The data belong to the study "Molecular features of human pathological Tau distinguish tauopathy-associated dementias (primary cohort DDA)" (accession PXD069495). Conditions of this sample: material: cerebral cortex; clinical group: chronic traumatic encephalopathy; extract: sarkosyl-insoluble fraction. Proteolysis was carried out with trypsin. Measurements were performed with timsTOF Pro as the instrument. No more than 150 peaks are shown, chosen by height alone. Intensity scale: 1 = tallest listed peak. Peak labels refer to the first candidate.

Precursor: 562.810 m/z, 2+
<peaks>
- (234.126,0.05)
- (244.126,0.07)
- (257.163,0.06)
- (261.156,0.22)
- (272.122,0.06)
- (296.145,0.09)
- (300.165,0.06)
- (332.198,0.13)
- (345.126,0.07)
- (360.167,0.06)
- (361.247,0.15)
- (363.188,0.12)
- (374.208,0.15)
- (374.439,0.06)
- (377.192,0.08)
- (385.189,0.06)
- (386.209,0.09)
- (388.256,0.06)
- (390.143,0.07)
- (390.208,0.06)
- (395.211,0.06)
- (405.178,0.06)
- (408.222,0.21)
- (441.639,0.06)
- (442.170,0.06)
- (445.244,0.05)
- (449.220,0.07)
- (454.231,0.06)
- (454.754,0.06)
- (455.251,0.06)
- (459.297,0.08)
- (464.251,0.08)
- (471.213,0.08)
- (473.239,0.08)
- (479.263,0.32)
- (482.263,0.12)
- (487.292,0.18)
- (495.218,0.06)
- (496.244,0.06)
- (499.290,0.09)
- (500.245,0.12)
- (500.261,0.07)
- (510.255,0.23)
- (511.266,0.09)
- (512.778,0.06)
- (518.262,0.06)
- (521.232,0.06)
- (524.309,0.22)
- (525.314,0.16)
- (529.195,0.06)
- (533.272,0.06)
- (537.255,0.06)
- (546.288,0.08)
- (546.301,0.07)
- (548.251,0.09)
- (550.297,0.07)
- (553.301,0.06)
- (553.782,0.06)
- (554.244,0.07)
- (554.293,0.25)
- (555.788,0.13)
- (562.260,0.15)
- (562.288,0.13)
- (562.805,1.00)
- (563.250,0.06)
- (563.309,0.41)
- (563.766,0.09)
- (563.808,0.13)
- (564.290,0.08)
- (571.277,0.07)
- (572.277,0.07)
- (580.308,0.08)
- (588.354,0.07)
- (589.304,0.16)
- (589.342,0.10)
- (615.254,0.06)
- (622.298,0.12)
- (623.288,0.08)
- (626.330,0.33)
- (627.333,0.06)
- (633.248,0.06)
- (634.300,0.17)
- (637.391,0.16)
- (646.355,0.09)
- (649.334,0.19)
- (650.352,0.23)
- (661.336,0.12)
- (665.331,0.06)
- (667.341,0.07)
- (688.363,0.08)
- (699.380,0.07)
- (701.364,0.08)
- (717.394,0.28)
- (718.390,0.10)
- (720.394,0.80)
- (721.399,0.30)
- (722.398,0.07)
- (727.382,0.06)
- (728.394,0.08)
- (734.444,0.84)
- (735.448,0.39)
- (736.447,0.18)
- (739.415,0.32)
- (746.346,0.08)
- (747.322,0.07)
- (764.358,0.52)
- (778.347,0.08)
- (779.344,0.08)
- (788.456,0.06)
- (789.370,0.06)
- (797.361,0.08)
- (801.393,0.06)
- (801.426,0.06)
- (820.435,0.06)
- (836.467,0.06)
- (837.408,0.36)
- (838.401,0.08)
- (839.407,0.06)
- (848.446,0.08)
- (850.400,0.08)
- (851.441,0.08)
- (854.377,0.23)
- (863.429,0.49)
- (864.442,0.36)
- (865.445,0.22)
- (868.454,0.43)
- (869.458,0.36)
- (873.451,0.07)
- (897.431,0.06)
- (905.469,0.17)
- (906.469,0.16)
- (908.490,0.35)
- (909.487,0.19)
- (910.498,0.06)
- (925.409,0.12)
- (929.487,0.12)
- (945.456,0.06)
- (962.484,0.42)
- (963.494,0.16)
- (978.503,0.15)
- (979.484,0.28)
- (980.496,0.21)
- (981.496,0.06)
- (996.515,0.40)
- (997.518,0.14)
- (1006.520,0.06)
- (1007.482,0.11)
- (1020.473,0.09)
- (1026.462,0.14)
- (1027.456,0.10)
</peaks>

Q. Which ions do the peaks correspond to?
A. {"261.156": "y(2)", "408.222": "y(3)", "479.263": "y(4)", "626.330": "y(5)", "739.415": "y(6)", "868.454": "y(7)", "996.515": "y(8)", "257.163": "b(2)", "386.209": "b(3)", "499.290": "b(4)", "646.355": "b(5)", "717.394": "b(6)", "978.503": "b(8)", "244.126": "y(2)-NH3", "851.441": "y(7)-NH3", "979.484": "y(8)-NH3", "482.263": "b(4)-NH3", "699.380": "b(6)-H2O", "554.293": "parent-NH3++", "562.805": "parent++", "332.198": "internal LFA", "518.262": "internal QELF", "563.309": "parent++ isotope", "563.808": "parent++ 2nd isotope", "627.333": "y(5) isotope", "718.390": "b(6) isotope", "869.458": "y(7) isotope", "980.496": "y(8)-NH3 isotope", "981.496": "y(8)-NH3 2nd isotope", "997.518": "y(8) isotope"}

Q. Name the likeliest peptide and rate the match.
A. KQELFAFNK (confidence 0.99)

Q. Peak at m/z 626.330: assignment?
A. m/z 626.330 is assigned as y(5), that is, the last 5 residues (FAFNK), charge 1+.

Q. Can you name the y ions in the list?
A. y2, y3, y4, y5, y6, y7 and y8.